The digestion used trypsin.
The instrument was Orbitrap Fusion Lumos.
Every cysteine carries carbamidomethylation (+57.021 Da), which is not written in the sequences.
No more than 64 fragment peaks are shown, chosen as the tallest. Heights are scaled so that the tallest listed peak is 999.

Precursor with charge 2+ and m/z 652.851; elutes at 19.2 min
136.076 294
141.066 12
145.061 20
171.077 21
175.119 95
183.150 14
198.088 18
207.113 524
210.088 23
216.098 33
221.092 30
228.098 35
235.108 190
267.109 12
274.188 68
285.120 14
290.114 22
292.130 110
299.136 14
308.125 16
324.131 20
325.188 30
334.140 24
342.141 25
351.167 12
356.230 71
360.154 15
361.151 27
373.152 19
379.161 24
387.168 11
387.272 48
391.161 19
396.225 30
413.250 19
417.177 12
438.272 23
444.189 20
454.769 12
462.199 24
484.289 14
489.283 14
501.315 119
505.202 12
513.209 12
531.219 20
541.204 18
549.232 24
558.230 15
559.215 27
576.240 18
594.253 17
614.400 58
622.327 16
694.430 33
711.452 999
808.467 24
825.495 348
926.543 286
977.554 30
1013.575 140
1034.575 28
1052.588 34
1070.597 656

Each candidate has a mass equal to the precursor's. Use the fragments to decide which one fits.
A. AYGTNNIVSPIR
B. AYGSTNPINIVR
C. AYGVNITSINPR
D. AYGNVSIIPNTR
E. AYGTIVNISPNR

The answer is B, AYGSTNPINIVR. Looking at matched b and y ions, we get 5 for A, 16 for B, 5 for C, 5 for D and 5 for E.

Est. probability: 0.99
Explained peaks: Y immonium 136.08 | internal-GS 145.06 | y1 175.12 | internal-TN-H2O 198.09 | a2 207.11 | internal-TN 216.10 | internal-YG 221.09 | b2 235.11 | y2 274.19 | internal-YGS-H2O 290.11 | b3 292.13 | internal-YGS 308.13 | internal-NPI 325.19 | a4 351.17 | y6 2+ 356.23 | internal-GSTN 360.15 | b4-H2O 361.15 | b4 379.16 | y3 387.27 | y7 2+ 413.25 | internal-PINI 438.27 | y8-H2O 2+ 454.77 | b5-H2O 462.20 | y4-NH3 484.29 | y4 501.32 | b6-H2O 576.24 | b6 594.25 | y5 614.40 | y6-NH3 694.43 | y6 711.45 | y7-NH3 808.47 | y7 825.50 | y8 926.54 | y9 1013.58 | y10-H2O 1052.59 | y10 1070.60